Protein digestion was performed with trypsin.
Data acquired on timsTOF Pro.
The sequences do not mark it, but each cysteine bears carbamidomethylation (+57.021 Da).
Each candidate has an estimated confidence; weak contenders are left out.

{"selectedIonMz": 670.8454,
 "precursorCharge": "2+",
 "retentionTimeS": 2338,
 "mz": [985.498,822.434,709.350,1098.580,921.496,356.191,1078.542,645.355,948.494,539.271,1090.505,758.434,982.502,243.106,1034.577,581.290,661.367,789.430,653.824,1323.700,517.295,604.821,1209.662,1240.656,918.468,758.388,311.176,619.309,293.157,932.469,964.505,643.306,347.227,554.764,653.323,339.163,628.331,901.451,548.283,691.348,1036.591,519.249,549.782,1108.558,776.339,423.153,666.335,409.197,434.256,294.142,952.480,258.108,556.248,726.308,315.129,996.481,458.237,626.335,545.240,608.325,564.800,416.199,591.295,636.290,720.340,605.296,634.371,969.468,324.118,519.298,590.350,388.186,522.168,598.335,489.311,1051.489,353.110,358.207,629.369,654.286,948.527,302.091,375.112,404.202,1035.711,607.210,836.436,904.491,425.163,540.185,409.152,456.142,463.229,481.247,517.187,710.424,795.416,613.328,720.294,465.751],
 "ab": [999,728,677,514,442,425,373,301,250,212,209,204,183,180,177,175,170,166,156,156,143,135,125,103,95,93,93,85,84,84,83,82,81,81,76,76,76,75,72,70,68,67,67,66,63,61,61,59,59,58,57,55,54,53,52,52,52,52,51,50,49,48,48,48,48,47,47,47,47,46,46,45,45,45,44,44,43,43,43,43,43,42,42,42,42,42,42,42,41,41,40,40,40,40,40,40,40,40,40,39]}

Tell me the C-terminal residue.
The residue is lysine (K).

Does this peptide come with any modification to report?
Yes. On the peptide: oxidation on M7.

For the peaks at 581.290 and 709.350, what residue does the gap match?
Peak-to-peak difference 128.060; matches glutamine (Q), residue mass 128.059.

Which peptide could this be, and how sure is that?
NQLYLQM(+15.99)SSLK [99%]

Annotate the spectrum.
985.498 -> y(8) | 822.434 -> y(7) | 709.350 -> y(6) | 1098.580 -> y(9) | 921.496 -> y(8)-CH4SO | 356.191 -> b(3) | 645.355 -> y(6)-CH4SO | 758.434 -> y(7)-CH4SO | 243.106 -> b(2) | 1034.577 -> y(9)-CH4SO | 581.290 -> y(5) | 517.295 -> y(5)-CH4SO | 604.821 -> y(10)-H2O 2+ | 347.227 -> y(3) | 339.163 -> b(3)-NH3 | 691.348 -> y(6)-H2O | 519.249 -> b(4) | 434.256 -> y(4)
Likely co-fragmented peptide: YSGDEGALQCLK (2+, m/z 670.81): 548.283 -> y(4) | 661.367 -> y(5) | 918.468 -> y(8) | 1090.505 -> y(10)